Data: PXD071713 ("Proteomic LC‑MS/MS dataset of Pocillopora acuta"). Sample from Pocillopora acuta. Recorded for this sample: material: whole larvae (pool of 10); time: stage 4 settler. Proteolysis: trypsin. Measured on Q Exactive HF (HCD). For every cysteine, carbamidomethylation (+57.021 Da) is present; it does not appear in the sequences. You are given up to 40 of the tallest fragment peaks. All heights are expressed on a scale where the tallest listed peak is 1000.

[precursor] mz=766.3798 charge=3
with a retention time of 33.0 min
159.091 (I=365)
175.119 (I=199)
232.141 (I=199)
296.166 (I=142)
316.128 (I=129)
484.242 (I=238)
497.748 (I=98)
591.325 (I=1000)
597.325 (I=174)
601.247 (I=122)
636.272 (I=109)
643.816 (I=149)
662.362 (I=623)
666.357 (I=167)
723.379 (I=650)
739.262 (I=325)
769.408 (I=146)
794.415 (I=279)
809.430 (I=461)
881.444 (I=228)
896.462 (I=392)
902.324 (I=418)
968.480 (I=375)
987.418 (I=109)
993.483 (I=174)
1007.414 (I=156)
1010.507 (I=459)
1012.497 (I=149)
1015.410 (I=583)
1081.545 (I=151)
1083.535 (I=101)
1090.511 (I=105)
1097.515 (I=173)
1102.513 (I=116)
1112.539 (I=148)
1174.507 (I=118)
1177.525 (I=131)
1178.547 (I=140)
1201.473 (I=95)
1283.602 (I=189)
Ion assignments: 175.119 (y1) | 232.141 (y2) | 296.166 (y5 2+) | 484.242 (b5) | 591.325 (y5) | 597.325 (b6) | 662.362 (y6) | 769.408 (b8) | 809.430 (y7) | 896.462 (y8) | 993.483 (y9-NH3) | 1010.507 (y9) | 1012.497 (b11-H2O) | 1081.545 (y10) | 1083.535 (b12-H2O)
Top hit: IPDSAITASSSANANSFAPYVGR with an M+1 precursor 0.90
Mods: none | Formula: C99H154N28O35 | Calculated monoisotopic mass: 2295.1131 Da | Measured neutral mass: 2296.118 Da (M+1 peak) | Order not shown by the fragments: I1-A5, T7-A8, S9-N13, P19-V21